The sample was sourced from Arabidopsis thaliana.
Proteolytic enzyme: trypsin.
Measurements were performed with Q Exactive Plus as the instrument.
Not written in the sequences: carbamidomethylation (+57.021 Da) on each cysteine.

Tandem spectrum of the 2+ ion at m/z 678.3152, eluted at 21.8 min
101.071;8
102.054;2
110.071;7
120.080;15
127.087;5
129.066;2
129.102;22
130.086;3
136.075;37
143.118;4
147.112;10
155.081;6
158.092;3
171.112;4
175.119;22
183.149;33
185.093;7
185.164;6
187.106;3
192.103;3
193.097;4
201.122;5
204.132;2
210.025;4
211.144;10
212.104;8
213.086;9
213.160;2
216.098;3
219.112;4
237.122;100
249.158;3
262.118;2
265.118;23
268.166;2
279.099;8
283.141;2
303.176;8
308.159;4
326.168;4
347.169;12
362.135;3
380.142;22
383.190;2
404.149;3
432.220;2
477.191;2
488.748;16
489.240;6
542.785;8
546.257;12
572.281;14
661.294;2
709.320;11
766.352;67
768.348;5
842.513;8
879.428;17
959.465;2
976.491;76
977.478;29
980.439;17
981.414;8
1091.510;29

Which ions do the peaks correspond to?
175.12 y1 +R
303.18 y3 +GA
432.22 y4 +E
546.26 y5 +N
709.32 y6 +Y
766.35 y7 +G
879.43 y8 +I
976.49 y9 +P
488.75 y9²⁺
1091.51 y10 +D
265.12 b2 +TY
380.14 b3 +D
477.19 b4 +P
158.09 y1-NH3
959.47 y9-NH3
362.14 b3-H2O
572.28 b5-H2O
237.12 a2
101.07 internal-GA-CO
129.07 internal-GA
143.12 internal-IG-CO
171.11 internal-IG
183.15 internal-PI-CO
185.09 internal-DP-CO
211.14 internal-PI
213.09 internal-DP
268.17 internal-PIG
279.10 internal-YD
326.17 internal-DPI
383.19 internal-DPIG
102.05 Imm-E
136.08 Imm-Y

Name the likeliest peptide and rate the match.
1. TYDPIGYNEGAR (confident, 99%)

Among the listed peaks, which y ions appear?
y1, y3, y4, y5, y6, y7, y8, y9 and y10.

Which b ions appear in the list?
b2, b3 and b4.

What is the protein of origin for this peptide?
Jacalin-related lectin 11 (JAL11, Q5XF82), residues 102 to 113; it is shared, with other genes numbering 3.

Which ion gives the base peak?
m/z 237.122 represents a2, namely the first 2 residues (TY), charge 1+, minus CO.